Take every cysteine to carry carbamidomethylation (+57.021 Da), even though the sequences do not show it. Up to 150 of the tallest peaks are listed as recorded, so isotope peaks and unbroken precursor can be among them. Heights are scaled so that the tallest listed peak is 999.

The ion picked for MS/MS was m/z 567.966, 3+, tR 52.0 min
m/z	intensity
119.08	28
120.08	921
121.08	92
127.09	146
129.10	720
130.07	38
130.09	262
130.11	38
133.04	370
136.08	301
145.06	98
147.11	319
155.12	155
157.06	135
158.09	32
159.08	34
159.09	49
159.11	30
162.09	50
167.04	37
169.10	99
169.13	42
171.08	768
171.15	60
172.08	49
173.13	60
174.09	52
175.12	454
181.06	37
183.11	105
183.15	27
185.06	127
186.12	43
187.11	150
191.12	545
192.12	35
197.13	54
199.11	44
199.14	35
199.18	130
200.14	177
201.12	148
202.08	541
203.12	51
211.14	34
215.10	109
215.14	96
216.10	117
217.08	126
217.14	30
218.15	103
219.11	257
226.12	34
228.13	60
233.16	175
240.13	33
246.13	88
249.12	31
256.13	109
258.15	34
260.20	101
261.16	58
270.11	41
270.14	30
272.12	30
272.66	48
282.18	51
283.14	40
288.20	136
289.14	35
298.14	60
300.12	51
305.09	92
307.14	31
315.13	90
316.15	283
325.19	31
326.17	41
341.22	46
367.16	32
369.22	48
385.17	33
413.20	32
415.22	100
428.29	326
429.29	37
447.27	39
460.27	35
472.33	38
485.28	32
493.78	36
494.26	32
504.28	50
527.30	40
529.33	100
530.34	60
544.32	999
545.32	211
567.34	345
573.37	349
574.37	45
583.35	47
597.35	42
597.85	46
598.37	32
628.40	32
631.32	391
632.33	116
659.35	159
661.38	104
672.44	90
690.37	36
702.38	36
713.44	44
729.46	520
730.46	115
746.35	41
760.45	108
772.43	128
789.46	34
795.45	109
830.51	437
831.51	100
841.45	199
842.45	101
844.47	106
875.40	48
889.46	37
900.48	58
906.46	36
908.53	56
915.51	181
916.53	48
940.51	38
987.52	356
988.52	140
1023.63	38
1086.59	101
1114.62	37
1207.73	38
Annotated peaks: 175.12: y1 +R, 447.27: y4 +SGK, 544.32: y5 +P, 272.66: y5++, 659.35: y6 +D, 772.43: y7 +I, 900.48: y8 +Q, 987.52: y9 +S, 494.26: y9++, 1086.59: y10 +V, 202.08: b2 +SN, 158.09: y1-NH3, 185.06: b2-NH3, 385.17: b4-NH3, 174.09: a2, 298.14: int VTD-H2O, 300.12: int DPS, 316.15: int VTD, 326.17: int IDP, 413.20: int IDPS, 415.22: int VTDV, 545.32: y5 iso1, 988.52: y9 iso1
Sequence: SNVTDVVSQIDPSGKR, probability 0.99
Modified residues: none
Molecular formula: C70H120N22O27
Calculated monoisotopic mass: 1700.8693 Da
Share of listed intensity explained: 23%
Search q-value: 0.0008
Precursor neutral mass: 1700.876 Da
Probably mixed in: NRITLQDVVMLNRK, 3+, precursor 567.33. Ions: 147.11: y1, 485.28: b4, 530.34: y4, 598.37: b5, 661.38: y5, 760.45: y6, 841.45: b7, 940.51: b8

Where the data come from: The biological material was derived from Dreissena polymorpha. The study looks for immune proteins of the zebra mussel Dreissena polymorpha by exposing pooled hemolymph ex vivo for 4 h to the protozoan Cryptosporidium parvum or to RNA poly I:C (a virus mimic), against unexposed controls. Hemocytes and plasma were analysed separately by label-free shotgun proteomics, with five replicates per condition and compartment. The digesting enzyme was trypsin. Note that the instrument was Q Exactive HF.